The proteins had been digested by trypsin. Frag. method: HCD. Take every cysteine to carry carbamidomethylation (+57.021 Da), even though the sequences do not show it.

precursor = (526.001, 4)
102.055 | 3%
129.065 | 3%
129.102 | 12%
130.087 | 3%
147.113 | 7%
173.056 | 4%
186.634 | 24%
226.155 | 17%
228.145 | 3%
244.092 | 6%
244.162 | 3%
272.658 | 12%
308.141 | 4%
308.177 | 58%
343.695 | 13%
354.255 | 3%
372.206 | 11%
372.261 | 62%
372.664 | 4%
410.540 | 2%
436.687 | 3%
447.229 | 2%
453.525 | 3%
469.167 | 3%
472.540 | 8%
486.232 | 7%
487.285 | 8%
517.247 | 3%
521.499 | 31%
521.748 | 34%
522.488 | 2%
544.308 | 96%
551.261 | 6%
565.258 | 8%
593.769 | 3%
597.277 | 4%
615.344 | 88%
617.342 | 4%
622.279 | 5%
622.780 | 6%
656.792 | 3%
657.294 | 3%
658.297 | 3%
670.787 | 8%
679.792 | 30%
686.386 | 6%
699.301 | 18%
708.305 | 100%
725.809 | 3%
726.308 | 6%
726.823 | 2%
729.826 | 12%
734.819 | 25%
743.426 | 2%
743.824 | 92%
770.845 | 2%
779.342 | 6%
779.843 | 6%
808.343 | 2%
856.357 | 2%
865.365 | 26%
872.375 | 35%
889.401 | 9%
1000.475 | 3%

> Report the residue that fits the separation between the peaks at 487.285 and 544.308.
The residue mass of glycine (G) is 57.021, which matches the gap of 57.023.

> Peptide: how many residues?
20 residues.

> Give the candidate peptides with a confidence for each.
AREEEEQKEGGDGAAGDPKK
Confidence: 0.99

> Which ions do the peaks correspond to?
imm. E = 102.055; GA internal = 129.065; y1-H2O+ = 129.102; y1-NH3+ = 130.087; y1+ = 147.113; GD internal = 173.056; y3++ = 186.634; PK internal = 226.155; b2+ = 228.145; EGG internal = 244.092; y5++ = 272.658; b5++ = 308.141; y6++ = 308.177; y7++ = 343.695; y8++ = 372.206; y3+ = 372.261; b6++ = 372.664; y13+++ = 410.540; b7++ = 436.687; b13+++ = 472.540; b4+ = 486.232; y4+ = 487.285; precursor-H2O++++ = 521.499; precursor-NH3++++ = 521.748; y5+ = 544.308; y12++ = 551.261; b9++ = 565.258; b10++ = 593.769; y6+ = 615.344; b11++ = 622.279; b11++ iso1 = 622.780; b12-H2O++ = 670.787; b12++ = 679.792; y7+ = 686.386; b13-H2O++ = 699.301; b13++ = 708.305; b6-H2O+ = 726.308; b14-H2O++ = 734.819; b14++ = 743.824; b15++ = 779.342; b15++ iso1 = 779.843; b17-H2O++ = 856.357; b17++ = 865.365; b7+ = 872.375; b8+ = 1000.475

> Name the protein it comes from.
28 kDa heat- and acid-stable phosphoprotein (PDAP1, Q13442), residues 34 to 53.